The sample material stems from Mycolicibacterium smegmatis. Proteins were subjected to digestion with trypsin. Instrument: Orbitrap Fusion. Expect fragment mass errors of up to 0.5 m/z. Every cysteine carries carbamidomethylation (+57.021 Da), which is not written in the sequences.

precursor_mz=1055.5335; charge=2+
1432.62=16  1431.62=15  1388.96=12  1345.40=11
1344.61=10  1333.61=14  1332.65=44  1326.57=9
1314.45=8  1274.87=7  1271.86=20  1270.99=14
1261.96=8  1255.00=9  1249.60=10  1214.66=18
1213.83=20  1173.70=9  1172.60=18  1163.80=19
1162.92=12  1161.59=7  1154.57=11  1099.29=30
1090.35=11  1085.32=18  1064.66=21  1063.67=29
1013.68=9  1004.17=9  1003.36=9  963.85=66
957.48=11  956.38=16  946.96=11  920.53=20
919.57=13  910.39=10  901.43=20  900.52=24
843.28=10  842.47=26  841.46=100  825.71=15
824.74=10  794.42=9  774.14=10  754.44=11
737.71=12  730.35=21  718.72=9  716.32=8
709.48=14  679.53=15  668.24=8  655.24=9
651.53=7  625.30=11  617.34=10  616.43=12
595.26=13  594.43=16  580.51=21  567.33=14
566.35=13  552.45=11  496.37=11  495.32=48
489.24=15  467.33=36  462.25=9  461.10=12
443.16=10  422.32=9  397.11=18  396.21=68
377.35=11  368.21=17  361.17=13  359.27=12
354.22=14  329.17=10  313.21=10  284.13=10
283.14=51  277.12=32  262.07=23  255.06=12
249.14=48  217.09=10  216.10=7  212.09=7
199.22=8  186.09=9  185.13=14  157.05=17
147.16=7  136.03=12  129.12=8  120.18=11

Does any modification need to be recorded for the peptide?
No modification to report.

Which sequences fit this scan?
IAPGGALVVCTDDPGAAALADR
Estimated confidence: confident, 99%

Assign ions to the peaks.
361.17: y3, 616.43: y6, 841.46: y9, 956.38: y10, 1172.60: y12, 1332.65: y13, 1431.62: y14, 963.85: y20++, 185.13: b2, 396.21: b5, 467.33: b6, 580.51: b7, 679.53: b8, 920.53: b10-H2O, 368.21: a5, 552.45: a7, 651.53: a8, 1154.57: b12 or y12-H2O, 397.11: b5 iso1, 842.47: y9 iso1, 957.48: y10 iso1, 1173.70: y12 iso1, 1333.61: y13 iso1, 1432.62: y14 iso1

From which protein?
UDP-N-acetylmuramate--L-alanine ligase (murC, A0R015), residues 216 to 237.

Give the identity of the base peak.
It is y9 at m/z 841.46: the last 9 residues (PGAAALADR), charge 1+.

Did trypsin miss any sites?
No site was missed.

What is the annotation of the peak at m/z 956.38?
Ion: y10. m/z: 956.38. Corresponds to the last 10 residues (DPGAAALADR), charge 1+.